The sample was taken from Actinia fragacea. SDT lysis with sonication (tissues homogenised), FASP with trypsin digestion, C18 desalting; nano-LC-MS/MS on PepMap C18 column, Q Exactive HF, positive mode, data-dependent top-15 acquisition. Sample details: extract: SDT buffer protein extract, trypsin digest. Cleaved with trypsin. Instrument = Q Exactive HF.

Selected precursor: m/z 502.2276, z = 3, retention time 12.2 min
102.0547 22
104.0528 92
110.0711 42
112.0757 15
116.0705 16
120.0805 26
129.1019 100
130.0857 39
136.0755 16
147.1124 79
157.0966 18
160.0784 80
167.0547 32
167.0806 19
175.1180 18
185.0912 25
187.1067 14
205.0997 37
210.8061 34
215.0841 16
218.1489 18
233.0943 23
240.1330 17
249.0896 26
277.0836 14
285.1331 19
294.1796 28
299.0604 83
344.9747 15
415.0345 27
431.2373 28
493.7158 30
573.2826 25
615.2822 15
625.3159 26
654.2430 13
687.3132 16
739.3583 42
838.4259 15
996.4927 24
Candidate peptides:
  MTM(ox)EGTVNGHHFK (0.98)
Calculated monoisotopic mass: 1503.6599 Da
Precursor error: +0.7 ppm
Share of listed intensity explained: 57%
Bond coverage: 9 of 12
Matched peaks: 147.1124 -> y1; 294.1796 -> y2; 431.2373 -> y3; 625.3159 -> y5; 739.3583 -> y6; 838.4259 -> y7; 996.4927 -> y9; 687.3132 -> y12^2; 233.0943 -> b2; 129.1019 -> y1-H2O; 130.0857 -> y1-NH3; 215.0841 -> b2-H2O; 205.0997 -> a2; 249.0896 -> internal TM(ox); 277.0836 -> internal M(ox)E; 285.1331 -> internal HF; 102.0547 -> imm(E); 104.0528 -> imm(M); 110.0711 -> imm(H); 120.0805 -> imm(F)